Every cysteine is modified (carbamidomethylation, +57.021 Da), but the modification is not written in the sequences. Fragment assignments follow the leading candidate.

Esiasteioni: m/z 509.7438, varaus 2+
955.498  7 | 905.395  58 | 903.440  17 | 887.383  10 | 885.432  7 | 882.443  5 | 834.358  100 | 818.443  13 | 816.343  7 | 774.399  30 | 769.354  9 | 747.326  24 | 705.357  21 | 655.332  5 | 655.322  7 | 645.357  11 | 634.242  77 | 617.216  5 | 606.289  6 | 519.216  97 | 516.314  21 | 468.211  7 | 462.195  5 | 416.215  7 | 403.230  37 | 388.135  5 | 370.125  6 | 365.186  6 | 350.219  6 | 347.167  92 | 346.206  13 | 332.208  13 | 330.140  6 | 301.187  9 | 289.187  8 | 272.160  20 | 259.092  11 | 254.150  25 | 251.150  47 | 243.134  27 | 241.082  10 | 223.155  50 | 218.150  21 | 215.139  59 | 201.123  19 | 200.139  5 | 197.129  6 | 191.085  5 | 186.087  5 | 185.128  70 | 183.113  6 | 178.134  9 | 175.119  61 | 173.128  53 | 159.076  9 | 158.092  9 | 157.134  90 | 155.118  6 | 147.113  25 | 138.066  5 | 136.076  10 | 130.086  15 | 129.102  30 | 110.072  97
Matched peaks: 175.119 is y1+ +R | 347.167 is y3+ +GD | 462.195 is y4+ +D | 519.216 is y5+ +G | 634.242 is y6+ +D | 747.326 is y7+ +L | 834.358 is y8+ +S | 905.395 is y9+ +A | 185.128 is b2+ +IA | 272.160 is b3+ +S | 158.092 is y1-NH3+ | 330.140 is y3-NH3+ | 617.216 is y6-NH3+ | 816.343 is y8-H2O+ | 887.383 is y9-H2O+ | 254.150 is b3-H2O+ | 157.134 is a2+ | 159.076 is internal-AS | 173.128 is internal-SL-CO | 183.113 is internal-SL-H2O | 201.123 is internal-SL
First choice: IASLDGDGDR
Match probability: 0.99
Monoisotopic mass: 1017.4727 Da; Error: +0.3 ppm; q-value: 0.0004; Residues whose order the peaks leave open: G8-D9

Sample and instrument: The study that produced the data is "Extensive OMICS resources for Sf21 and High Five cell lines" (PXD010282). Species listed for the study: Spodoptera frugiperda and Trichoplusia ni. Sample conditions: strain: Sf21; material: cells; extract: tryptic peptides, high pH reversed-phase prefractionated; method: MaxQuant Andromeda peak list, HCD FTMS. Proteins were subjected to digestion with trypsin. Peaks come from MaxQuant's processed lists, in which most multiply charged fragments are given as 1+.